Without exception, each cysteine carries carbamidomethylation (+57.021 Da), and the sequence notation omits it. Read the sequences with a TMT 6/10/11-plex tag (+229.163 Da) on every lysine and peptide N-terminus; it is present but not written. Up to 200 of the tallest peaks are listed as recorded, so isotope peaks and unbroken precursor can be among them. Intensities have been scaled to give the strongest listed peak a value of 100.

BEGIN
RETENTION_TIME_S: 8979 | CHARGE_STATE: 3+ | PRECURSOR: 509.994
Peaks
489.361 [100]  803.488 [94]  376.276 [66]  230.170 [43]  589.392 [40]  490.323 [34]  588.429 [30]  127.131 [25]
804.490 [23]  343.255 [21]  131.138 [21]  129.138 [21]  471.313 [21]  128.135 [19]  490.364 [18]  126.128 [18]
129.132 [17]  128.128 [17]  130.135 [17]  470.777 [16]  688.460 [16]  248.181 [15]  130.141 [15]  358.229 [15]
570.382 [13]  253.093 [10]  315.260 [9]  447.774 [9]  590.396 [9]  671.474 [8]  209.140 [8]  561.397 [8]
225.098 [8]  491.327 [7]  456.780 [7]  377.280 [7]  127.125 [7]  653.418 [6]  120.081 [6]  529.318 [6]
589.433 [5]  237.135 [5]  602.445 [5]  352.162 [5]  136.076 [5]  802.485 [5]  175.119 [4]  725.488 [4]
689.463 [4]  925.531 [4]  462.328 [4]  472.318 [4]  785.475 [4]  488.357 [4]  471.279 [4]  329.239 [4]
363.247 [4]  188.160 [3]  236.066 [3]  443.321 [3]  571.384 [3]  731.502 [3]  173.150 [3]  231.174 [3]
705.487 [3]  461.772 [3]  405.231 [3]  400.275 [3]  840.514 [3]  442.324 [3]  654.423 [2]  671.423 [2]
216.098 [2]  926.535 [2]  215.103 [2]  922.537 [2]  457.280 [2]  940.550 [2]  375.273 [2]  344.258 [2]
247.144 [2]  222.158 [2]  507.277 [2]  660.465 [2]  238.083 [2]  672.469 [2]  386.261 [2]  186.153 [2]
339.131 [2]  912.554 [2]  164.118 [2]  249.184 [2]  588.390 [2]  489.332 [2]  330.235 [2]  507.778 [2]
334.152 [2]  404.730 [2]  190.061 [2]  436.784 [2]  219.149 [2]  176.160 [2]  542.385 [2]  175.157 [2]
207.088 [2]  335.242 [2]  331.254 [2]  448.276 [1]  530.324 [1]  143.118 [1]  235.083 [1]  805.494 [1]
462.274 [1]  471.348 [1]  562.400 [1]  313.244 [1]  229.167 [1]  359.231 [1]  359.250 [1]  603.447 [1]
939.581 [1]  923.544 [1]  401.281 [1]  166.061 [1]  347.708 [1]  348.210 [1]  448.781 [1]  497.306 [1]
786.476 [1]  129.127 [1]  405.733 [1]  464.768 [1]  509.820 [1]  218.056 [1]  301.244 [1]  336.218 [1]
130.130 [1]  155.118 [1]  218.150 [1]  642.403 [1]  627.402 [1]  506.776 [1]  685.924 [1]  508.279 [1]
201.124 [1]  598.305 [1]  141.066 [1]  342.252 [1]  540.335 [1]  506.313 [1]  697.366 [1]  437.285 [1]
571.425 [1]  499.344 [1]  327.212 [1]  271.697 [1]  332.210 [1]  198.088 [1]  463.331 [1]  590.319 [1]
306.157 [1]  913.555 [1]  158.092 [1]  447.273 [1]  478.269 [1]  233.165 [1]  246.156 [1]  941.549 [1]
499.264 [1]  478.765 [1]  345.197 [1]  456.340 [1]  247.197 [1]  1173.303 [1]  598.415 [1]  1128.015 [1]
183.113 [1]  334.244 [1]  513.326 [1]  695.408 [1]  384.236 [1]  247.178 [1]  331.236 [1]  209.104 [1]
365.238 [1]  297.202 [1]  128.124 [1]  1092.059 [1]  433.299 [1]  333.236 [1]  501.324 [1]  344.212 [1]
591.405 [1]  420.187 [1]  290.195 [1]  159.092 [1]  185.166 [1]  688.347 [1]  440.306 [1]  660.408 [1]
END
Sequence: LFVVDHVIK (99%)
Explained intensity: 75% | Bond coverage: 8 of 8 | From protein: Ubiquitin carboxyl-terminal hydrolase 48 (USP48, Q86UV5) | Residues: 810-818
Peak identities:
y_1: 376.28
y_2: 489.36
y_3: 588.43
y_4: 725.49
y_4++: 363.25
y_5: 840.51
y_6: 939.58
b_1: 343.26
b_2: 490.32
b_3: 589.39
b_4: 688.46
b_5: 803.49
b_6: 940.55
b_6++: 470.78
y_1-NH3: 359.25
y_2-H2O: 471.35
b_5-H2O: 785.48
b_6-H2O: 922.54
b_6-H2O++: 461.77
a_1: 315.26
a_2: 462.33
a_3: 561.40
a_4: 660.47
a_6: 912.55
int. HV-CO: 209.14
int. VD: 215.10
int. FV-CO: 219.15
int. DH-CO: 225.10
int. HV: 237.14
int. FV: 247.14
int. DH: 253.09
int. VDH: 352.16
F immonium: 120.08
tag ion: 230.17
tag reporter: 126.13
tag reporter: 127.13
tag reporter: 127.13
tag reporter: 128.12
tag reporter: 128.13
tag reporter: 128.14
tag reporter: 129.13
tag reporter: 129.13
tag reporter: 129.14
tag reporter: 130.13
tag reporter: 130.14
tag reporter: 130.14
tag reporter: 131.14
tag ion isotope: 231.17
b_1 isotope: 344.26
y_1 isotope: 377.28
b_6-H2O++ isotope: 462.27
a_2 isotope: 463.33
b_6++ isotope: 471.28
y_2 isotope: 490.36
b_2 isotope: 491.33
a_3 isotope: 562.40
y_3 isotope: 589.43
b_3 isotope: 590.40
b_4 isotope: 689.46
b_5-H2O isotope: 786.48
b_5 isotope: 804.49
b_5 2nd isotope: 805.49
a_6 isotope: 913.56
b_6-H2O isotope: 923.54
b_6 isotope: 941.55

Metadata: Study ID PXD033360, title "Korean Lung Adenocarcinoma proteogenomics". The sample analysed here came from Homo sapiens. The protease used was trypsin. MS instrument: Q Exactive | fragmentation: HCD.